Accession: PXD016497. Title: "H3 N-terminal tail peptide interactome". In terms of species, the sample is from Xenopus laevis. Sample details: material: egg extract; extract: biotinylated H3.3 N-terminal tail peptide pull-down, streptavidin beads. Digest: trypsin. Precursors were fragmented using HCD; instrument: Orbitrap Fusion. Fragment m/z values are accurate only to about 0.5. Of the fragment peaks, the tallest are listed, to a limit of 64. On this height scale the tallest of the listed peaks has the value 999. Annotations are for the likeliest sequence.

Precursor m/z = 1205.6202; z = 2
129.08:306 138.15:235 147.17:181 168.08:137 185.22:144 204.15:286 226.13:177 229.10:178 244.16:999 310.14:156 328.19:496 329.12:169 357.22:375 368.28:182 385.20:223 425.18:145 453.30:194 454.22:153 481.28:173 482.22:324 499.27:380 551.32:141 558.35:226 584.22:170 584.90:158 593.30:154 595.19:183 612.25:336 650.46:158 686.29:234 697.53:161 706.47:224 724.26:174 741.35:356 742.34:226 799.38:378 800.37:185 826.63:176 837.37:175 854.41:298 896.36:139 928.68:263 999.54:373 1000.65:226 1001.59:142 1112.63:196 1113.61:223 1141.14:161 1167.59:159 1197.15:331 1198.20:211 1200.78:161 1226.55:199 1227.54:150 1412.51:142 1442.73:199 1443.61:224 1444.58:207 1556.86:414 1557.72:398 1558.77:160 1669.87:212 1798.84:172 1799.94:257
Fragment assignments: 147.17 (y1 +K) | 244.16 (y2 +P) | 357.22 (y3 +L) | 558.35 (y5 +NS) | 686.29 (y6 +Q) | 799.38 (y7 +L) | 928.68 (y8 +E) | 999.54 (y9 +A) | 1112.63 (y10 +L) | 1226.55 (y11 +N) | 1442.73 (y13 +SE) | 1556.86 (y14 +N) | 1669.87 (y15 +I) | 1798.84 (y16 +E) | 229.10 (b2 +MP) | 328.19 (b3 +V) | 385.20 (b4 +G) | 499.27 (b5 +N) | 612.25 (b6 +I) | 741.35 (b7 +E) | 854.41 (b8 +I) | 129.08 (y1-H2O) | 226.13 (y2-H2O) | 310.14 (b3-H2O) | 481.28 (b5-H2O) | 482.22 (b5-NH3) | 595.19 (b6-NH3) | 724.26 (b7-NH3) | 837.37 (b8-NH3) | 1167.59 (b11-NH3) | 584.22 (a6) | 800.37 (y7 M+1) | 1000.65 (y9 M+1) | 1227.54 (y11 M+1) | 1443.61 (y13 M+1) | 1557.72 (y14 M+1)
Best hit: MPVGNIEINSENLAELQNSLPK
Probability: 99%
Theoretical neutral mass: 2409.2210 Da | Bonds covered: 18 of 21 | Protein: RNA helicase (ddx20.L, A0A1L8HF67) | Neutral mass: 2409.226 Da